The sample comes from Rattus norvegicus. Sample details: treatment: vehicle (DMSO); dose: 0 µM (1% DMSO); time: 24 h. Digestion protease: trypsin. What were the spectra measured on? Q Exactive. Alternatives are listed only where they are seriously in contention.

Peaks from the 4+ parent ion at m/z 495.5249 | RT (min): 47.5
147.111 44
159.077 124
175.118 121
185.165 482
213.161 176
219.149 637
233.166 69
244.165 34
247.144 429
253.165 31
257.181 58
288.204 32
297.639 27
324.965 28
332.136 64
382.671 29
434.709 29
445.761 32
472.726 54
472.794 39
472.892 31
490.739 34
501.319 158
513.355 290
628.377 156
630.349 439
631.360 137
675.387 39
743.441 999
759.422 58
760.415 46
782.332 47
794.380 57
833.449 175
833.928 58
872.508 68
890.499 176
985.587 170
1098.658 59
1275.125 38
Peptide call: IVTGGSDNHLILMDLRPK 0.99
Precursor mass error: +1.8 ppm; Share of listed intensity explained: 31%; Cleavages seen: 11 of 17; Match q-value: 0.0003; Organism: Rattus norvegicus; Measured neutral mass: 1978.070 Da; Residues whose order the peaks leave open: I1-V2, G4-D7, N8-H9, L15-R16
Peak assignments:
  147.111 y1
  185.165 a2
  213.161 b2
  244.165 y2
  257.181 y4^2+
  513.355 y4
  628.377 y5
  675.387 y11^2+
  759.422 y6
  833.449 y15^2+
  872.508 y7
  985.587 y8
  1098.658 y9